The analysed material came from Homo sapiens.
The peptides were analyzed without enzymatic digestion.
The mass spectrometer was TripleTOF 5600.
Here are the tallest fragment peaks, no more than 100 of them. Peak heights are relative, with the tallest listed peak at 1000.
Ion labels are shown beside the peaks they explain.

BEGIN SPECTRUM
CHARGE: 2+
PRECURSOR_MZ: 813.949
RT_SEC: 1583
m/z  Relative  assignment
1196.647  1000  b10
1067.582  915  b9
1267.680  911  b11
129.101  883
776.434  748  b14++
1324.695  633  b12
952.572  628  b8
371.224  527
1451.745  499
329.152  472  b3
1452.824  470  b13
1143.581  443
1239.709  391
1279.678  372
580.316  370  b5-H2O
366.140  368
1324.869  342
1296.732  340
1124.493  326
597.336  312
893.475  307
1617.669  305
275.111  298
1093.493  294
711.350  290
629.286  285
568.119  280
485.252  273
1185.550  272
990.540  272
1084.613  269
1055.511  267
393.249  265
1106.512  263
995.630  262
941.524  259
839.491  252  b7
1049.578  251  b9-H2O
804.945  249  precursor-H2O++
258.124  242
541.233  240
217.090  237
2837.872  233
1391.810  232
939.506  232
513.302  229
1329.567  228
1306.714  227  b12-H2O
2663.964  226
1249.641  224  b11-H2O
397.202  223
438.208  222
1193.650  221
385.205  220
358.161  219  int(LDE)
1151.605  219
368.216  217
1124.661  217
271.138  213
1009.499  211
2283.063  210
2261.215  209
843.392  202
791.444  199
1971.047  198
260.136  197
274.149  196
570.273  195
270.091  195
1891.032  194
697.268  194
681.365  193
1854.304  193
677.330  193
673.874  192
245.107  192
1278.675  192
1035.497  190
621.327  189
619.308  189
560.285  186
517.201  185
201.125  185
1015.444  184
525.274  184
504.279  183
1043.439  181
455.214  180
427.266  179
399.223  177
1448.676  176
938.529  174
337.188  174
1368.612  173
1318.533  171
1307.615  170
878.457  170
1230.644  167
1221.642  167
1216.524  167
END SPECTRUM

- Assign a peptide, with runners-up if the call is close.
  EQAIRQILDEAGKVG
Match probability: 99%

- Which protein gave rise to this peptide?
  Vinculin (VCL, P18206), residues 296 to 310.

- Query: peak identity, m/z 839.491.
  m/z 839.491 is assigned as b7, that is, the first 7 residues (EQAIRQI), charge 1+.